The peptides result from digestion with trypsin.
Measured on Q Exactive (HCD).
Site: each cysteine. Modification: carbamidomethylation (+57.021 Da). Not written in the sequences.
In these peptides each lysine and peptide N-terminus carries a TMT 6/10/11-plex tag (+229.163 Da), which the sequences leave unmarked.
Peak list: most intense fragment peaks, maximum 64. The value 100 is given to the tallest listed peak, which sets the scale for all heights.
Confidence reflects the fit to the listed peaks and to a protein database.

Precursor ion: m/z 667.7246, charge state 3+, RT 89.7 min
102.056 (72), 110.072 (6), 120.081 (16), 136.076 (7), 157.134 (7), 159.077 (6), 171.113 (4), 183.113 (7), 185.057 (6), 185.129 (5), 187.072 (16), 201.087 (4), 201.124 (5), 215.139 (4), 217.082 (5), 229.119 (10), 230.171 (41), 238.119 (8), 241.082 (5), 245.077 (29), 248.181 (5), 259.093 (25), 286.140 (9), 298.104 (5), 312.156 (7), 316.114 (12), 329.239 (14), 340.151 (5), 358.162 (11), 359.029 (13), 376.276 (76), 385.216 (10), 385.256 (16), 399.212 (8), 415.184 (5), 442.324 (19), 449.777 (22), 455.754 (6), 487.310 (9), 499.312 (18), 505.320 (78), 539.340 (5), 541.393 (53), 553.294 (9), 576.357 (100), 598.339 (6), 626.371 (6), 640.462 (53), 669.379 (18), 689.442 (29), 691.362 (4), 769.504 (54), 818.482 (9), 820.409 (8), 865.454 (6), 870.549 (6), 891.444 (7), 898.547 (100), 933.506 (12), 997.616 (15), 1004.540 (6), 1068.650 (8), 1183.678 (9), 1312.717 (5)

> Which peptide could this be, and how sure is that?
VLVVEEVADELAEK [almost certain]

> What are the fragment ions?
376.276: y1 | 505.320: y2 | 576.357: y3 | 689.442: y4 | 818.482: y5 | 933.506: y6 | 1004.540: y7 | 329.239: b1 | 442.324: b2 | 541.393: b3 | 640.462: b4 | 769.504: b5 | 898.547: b6 | 997.616: b7 | 1068.650: b8 | 1183.678: b9 | 1312.717: b10 | 487.310: y2-H2O | 870.549: a6 | 157.134: LA-CO internal | 159.077: AD-CO internal | 171.113: VA internal | 185.129: LA internal | 187.072: AD internal | 201.087: AE internal | 201.124: VE-CO internal | 217.082: DE-CO internal | 229.119: VE internal | 241.082: EE-H2O internal | 245.077: DE internal | 259.093: EE internal | 286.140: VAD internal | 298.104: ADE-H2O internal | 316.114: ADE internal | 340.151: VEE-H2O internal | 358.162: VEE internal | 415.184: EVAD internal | 102.056: Imm-E | 230.171: cleaved tag